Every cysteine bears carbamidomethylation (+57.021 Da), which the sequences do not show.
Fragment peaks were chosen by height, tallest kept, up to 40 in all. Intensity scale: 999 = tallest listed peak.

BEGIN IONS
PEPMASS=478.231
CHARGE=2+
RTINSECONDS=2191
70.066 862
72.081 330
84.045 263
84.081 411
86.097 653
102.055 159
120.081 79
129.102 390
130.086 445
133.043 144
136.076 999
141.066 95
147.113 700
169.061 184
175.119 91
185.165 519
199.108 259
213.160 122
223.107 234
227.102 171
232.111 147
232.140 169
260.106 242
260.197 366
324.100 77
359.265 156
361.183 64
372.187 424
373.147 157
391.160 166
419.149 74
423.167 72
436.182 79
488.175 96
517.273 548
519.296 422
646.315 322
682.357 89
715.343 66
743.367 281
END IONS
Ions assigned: 72.081 imm(V), 84.045 imm(E-H2O), 84.081 imm(K-NH3), 86.097 imm(L/I), 102.055 a1, 129.102 y1-H2O, 130.086 y1-NH3, 133.043 imm(C(cam)), 136.076 imm(Y), 147.113 y1, 169.061 b2-H2O, 185.165 internal VI-CO, 213.160 internal VI, 232.111 internal CV-CO, 260.106 internal CV, 260.197 y2, 324.100 internal YC, 359.265 y3, 423.167 internal YCV, 519.296 y4, 682.357 y5
Likeliest peptide: EGSYCVIK
Probability: 99%
Bonds covered: 5 of 7 | Order not shown by the fragments: E1-S3

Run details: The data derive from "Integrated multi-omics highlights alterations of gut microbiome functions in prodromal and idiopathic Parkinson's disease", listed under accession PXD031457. Sample conditions: organism: human gut metagenome; material: feces. Proteins were subjected to digestion with trypsin. Spectra from Q Exactive HF.